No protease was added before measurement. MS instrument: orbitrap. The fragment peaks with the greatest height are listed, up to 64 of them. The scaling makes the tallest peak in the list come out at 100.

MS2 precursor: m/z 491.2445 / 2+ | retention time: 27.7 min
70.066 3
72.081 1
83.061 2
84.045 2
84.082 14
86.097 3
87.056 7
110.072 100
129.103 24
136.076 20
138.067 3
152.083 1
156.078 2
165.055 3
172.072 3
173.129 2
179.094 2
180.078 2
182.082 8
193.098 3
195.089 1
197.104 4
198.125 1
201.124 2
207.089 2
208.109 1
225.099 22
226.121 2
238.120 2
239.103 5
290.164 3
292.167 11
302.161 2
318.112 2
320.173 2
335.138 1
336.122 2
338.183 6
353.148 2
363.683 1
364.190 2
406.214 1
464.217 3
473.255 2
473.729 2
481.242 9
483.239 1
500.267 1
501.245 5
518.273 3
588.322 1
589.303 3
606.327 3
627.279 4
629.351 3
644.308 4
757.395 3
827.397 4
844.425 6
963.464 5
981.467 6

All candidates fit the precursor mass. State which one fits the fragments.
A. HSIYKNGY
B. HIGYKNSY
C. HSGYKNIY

The answer is HSIYKNGY, option A.

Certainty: 99%
Interpreted peaks: imm. K-NH3 (84.082) | imm. L/I (86.097) | imm. N (87.056) | imm. H (110.072) | imm. Y (136.076) | NG internal (172.072) | SI-CO internal (173.129) | y_1 (182.082) | a_2 (197.104) | SI internal (201.124) | b_2-H2O (207.089) | b_2 (225.099) | y_2 (239.103) | YK internal (292.167) | b_3-H2O (320.173) | y_3-H2O (335.138) | y_3-NH3 (336.122) | b_3 (338.183) | y_3 (353.148) | b_6-NH3++ (363.683) | SIY internal (364.190) | y_4-NH3 (464.217) | a_4 (473.255) | y_4 (481.242) | b_4-H2O (483.239) | b_4 (501.245) | y_5-NH3 (627.279) | b_5 (629.351) | y_5 (644.308) | y_6 (757.395) | y_7-NH3 (827.397) | y_7 (844.425)